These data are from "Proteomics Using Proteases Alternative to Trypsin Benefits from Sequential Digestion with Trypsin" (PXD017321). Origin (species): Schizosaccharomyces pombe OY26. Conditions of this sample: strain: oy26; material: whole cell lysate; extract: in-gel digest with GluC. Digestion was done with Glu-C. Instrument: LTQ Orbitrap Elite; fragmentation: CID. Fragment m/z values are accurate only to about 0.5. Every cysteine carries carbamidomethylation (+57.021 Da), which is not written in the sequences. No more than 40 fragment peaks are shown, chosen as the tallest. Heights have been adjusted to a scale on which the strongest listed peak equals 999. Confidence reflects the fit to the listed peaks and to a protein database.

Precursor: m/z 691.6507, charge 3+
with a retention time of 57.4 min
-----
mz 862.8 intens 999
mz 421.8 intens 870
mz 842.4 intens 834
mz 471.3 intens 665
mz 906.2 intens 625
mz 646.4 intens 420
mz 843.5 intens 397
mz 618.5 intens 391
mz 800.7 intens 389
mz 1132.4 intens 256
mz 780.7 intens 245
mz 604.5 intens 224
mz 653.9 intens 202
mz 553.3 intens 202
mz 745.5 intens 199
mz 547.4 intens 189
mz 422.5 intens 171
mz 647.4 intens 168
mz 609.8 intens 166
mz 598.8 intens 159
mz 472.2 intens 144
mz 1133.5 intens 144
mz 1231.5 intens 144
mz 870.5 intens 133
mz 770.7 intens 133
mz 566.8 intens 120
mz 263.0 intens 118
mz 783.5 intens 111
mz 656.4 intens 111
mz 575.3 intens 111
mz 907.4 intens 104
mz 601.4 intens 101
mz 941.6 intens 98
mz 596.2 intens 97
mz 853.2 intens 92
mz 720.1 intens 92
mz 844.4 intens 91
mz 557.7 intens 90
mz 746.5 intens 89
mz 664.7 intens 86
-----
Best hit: DM(ox)SPSTHNMDVPVVKRDE (99%)
Calculated monoisotopic mass: 2071.9303 Da; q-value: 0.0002
Marked peaks:
ion	m/z
y15^2	862.8
y7^2	421.8
y7	842.4
y8^2	471.3
y16^2 or b16^2	906.2
y5	646.4
y7+i	843.5
b10	1132.4
y16^3 or b16^3	604.5
y6	745.5
y4	547.4
y5+i	647.4
b10+i	1133.5
b11	1231.5
y13^2	770.7
b10^2	566.8
y2 or b2	263.0
y15^3	575.3
y8	941.6
y12^2	720.1
b10-H2O^2	557.7
y6+i	746.5
b12^2	664.7